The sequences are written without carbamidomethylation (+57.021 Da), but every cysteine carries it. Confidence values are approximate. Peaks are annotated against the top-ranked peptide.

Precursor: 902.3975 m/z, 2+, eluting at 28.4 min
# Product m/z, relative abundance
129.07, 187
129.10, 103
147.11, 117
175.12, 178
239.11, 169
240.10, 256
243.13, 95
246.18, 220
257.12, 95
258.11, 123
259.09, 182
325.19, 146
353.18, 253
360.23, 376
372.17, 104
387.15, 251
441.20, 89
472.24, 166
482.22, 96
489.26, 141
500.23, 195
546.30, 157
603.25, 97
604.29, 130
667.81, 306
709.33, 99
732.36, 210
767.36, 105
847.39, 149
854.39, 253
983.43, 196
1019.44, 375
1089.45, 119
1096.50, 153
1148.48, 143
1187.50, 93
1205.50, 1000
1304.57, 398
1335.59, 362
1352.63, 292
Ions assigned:
- y1, 175.12
- b2, 259.09
- b4, 387.15
- a5, 472.24
- b5-H2O, 482.22
- b5, 500.23
- y13 2+, 709.33
- b8-H2O, 767.36
- y9, 1019.44
- y12, 1304.57
Putative peptide: [+42.0106]-ESAGLAVDEADEEAAER (likely) or [+42.0106]-ESAGLVADEADEEAAER (long shot)
Measured neutral mass: 1802.780 Da

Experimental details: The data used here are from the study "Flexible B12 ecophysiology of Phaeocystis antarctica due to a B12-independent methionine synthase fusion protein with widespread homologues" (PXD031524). The sample was obtained from Phaeocystis antarctica. Digestion: trypsin. Source instrument: Q Exactive.